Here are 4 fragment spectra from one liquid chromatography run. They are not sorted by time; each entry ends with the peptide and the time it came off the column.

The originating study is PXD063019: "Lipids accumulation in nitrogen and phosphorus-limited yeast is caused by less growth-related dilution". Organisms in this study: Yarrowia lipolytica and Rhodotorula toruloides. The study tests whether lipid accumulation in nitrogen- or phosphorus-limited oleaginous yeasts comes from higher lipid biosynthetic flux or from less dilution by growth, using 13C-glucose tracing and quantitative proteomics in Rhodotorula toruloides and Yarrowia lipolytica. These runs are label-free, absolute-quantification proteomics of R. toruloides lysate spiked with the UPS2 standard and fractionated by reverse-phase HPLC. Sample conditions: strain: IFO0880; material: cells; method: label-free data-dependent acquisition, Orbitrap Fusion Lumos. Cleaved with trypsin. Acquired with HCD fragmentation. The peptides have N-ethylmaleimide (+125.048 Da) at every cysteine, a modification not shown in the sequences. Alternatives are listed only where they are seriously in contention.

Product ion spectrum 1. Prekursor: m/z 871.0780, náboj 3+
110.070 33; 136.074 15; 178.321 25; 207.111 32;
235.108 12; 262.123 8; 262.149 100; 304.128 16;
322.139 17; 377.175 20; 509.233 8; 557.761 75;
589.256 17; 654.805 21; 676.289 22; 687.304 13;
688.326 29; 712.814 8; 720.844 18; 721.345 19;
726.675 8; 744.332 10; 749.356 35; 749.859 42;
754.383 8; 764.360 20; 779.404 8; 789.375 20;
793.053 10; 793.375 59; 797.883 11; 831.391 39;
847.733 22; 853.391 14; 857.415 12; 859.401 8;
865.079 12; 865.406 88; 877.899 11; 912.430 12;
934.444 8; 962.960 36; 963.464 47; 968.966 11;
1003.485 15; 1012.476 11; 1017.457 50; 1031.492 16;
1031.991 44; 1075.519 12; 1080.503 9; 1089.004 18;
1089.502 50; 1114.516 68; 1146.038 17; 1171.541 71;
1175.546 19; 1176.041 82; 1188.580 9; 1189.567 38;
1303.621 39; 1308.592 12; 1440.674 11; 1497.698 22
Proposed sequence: AYSIDHGIFALDHGPPMLSPDDSR (0.99)
Identified fragments:
| m/z | ion |
|---|---|
| 110.070 | H immonium |
| 136.074 | Y immonium |
| 207.111 | a2 |
| 235.108 | b2 |
| 262.149 | y2 |
| 304.128 | b3-H2O |
| 322.139 | b3 |
| 377.175 | y3 |
| 509.233 | y9 2+ |
| 557.761 | y10 2+ |
| 589.256 | y5 |
| 654.805 | y12 2+ |
| 676.289 | y6 |
| 687.304 | b6 |
| 720.844 | b13 2+ |
| 721.345 | b13 2+ isotope |
| 744.332 | b7 |
| 749.356 | b14 2+ |
| 749.859 | b14 2+ isotope |
| 789.375 | y7 |
| 797.883 | b15 2+ |
| 857.415 | b8 |
| 865.079 | precursor-H2O 3+ |
| 865.406 | precursor-NH3 3+ |
| 877.899 | y16 2+ |
| 934.444 | y17 2+ |
| 962.960 | y18 2+ |
| 963.464 | y18 2+ isotope |
| 1017.457 | y9 |
| 1031.492 | y19 2+ |
| 1075.519 | b10 |
| 1080.503 | y20-NH3 2+ |
| 1089.004 | y20 2+ |
| 1114.516 | y10 |
| 1171.541 | y11 |
| 1175.546 | b22 2+ |
| 1303.621 | b12 |
| 1308.592 | y12 |
| 1440.674 | b13 |
| 1497.698 | b14 |
Elution time: 75.0 minutes

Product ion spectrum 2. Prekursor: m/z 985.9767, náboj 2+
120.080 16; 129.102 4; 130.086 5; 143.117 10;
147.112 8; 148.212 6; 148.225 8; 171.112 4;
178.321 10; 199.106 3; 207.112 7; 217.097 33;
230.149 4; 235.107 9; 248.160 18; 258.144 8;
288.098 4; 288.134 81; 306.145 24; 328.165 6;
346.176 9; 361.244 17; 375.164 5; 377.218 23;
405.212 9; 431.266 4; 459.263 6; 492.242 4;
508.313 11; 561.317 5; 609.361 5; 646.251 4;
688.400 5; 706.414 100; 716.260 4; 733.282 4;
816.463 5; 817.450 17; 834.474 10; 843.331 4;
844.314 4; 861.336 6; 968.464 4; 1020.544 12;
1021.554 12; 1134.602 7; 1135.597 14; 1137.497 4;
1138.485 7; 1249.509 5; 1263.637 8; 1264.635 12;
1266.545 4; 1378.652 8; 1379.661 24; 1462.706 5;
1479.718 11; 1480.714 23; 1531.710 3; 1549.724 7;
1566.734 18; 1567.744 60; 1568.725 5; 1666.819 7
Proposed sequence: FSAVSTDENWQPTFITK (0.99)
Identified fragments:
| m/z | ion |
|---|---|
| 120.080 | F immonium |
| 129.102 | y1-H2O |
| 130.086 | y1-NH3 |
| 143.117 | internal-AV-CO |
| 147.112 | y1 |
| 171.112 | internal-AV |
| 199.106 | internal-PT |
| 207.112 | a2 |
| 217.097 | b2-H2O |
| 230.149 | y2-H2O |
| 235.107 | b2 |
| 248.160 | y2 |
| 258.144 | internal-SAV |
| 288.134 | b3-H2O |
| 306.145 | b3 |
| 328.165 | internal-PTF-H2O |
| 346.176 | internal-PTF |
| 361.244 | y3 |
| 377.218 | a4 |
| 405.212 | b4 |
| 459.263 | internal-PTFI |
| 492.242 | b5 |
| 508.313 | y4 |
| 609.361 | y5 |
| 688.400 | y6-H2O |
| 706.414 | y6 |
| 816.463 | y7-H2O |
| 817.450 | y7-NH3 |
| 834.474 | y7 |
| 1020.544 | y8 |
| 1021.554 | y8 isotope |
| 1134.602 | y9 |
| 1137.497 | b10 |
| 1263.637 | y10 |
| 1264.635 | y10 isotope |
| 1378.652 | y11 |
| 1462.706 | y12-NH3 |
| 1479.718 | y12 |
| 1549.724 | y13-NH3 |
| 1566.734 | y13 |
Elution time: 71.0 minutes

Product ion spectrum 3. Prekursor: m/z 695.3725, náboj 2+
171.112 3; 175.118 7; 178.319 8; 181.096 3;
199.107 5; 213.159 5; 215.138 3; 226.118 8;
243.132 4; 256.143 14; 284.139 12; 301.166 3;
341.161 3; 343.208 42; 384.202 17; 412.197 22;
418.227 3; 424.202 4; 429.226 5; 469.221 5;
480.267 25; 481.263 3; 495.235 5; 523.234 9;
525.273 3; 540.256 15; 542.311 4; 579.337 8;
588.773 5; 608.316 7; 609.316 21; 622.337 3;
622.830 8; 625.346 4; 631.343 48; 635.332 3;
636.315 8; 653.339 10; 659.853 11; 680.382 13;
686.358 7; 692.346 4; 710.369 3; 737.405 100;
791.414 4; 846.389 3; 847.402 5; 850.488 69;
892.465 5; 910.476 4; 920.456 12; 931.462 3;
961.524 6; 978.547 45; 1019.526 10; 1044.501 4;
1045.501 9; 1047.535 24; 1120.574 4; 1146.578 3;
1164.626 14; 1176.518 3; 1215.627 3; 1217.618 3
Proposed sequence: AGPWQIGTVHPAR (0.99)
Identified fragments:
| m/z | ion |
|---|---|
| 171.112 | internal-IG |
| 175.118 | y1 |
| 226.118 | b3 |
| 256.143 | internal-PW-CO |
| 284.139 | internal-PW |
| 341.161 | internal-GPW |
| 343.208 | y3 |
| 384.202 | a4 |
| 412.197 | b4 |
| 469.221 | internal-GPWQ |
| 480.267 | y4 |
| 481.263 | y9-NH3 2+ |
| 523.234 | b5-NH3 |
| 540.256 | b5 |
| 579.337 | y5 |
| 608.316 | b12 2+ |
| 622.337 | y11-H2O 2+ |
| 622.830 | y11-NH3 2+ |
| 625.346 | a6 |
| 631.343 | y11 2+ |
| 635.332 | b6-H2O |
| 636.315 | b6-NH3 |
| 653.339 | b6 |
| 659.853 | y12 2+ |
| 680.382 | y6 |
| 692.346 | b7-H2O |
| 737.405 | y7 |
| 850.488 | y8 |
| 892.465 | b9-H2O |
| 910.476 | b9 |
| 961.524 | y9-NH3 |
| 978.547 | y9 |
| 1047.535 | b10 |
| 1164.626 | y10 |
| 1215.627 | b12 |
Elution time: 45.7 minutes

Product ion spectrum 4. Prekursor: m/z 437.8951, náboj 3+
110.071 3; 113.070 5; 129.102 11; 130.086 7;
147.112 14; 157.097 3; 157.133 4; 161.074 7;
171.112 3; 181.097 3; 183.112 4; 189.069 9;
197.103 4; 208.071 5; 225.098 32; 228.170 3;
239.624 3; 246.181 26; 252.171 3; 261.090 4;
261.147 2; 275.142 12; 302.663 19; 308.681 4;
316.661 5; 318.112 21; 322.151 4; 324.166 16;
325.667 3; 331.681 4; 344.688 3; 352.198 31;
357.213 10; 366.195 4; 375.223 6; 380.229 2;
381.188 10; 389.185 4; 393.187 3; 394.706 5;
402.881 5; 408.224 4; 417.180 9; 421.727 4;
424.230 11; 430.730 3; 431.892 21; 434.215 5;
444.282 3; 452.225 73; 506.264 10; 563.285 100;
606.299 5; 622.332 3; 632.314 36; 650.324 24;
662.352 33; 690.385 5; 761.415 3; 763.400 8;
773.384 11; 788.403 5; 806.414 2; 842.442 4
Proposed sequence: SHVGAPTVGMEVK (0.99)
Identified fragments:
| m/z | ion |
|---|---|
| 110.071 | H immonium |
| 129.102 | y1-H2O |
| 130.086 | y1-NH3 |
| 147.112 | y1 |
| 157.097 | internal-VG |
| 161.074 | internal-GM-CO |
| 189.069 | internal-GM |
| 197.103 | a2 |
| 225.098 | b2 |
| 228.170 | y2-H2O |
| 246.181 | y2 |
| 261.090 | internal-ME |
| 275.142 | b6 2+ |
| 316.661 | b7-H2O 2+ |
| 318.112 | internal-GME |
| 324.166 | b3 |
| 325.667 | b7 2+ |
| 331.681 | y6 2+ |
| 357.213 | y3-H2O |
| 366.195 | b8-H2O 2+ |
| 375.223 | y3 |
| 381.188 | b4 |
| 389.185 | internal-TVGM |
| 394.706 | b9-H2O 2+ |
| 417.180 | internal-VGME |
| 421.727 | y8-H2O 2+ |
| 424.230 | a5 |
| 430.730 | y8 2+ |
| 431.892 | precursor-H2O 3+ |
| 434.215 | b5-H2O |
| 452.225 | b5 |
| 506.264 | y4 |
| 563.285 | y5 |
| 622.332 | a7 |
| 632.314 | b7-H2O |
| 650.324 | b7 |
| 662.352 | y6 |
| 763.400 | y7 |
| 788.403 | b9-H2O |
| 806.414 | b9 |
| 842.442 | y8-H2O |
Elution time: 35.9 minutes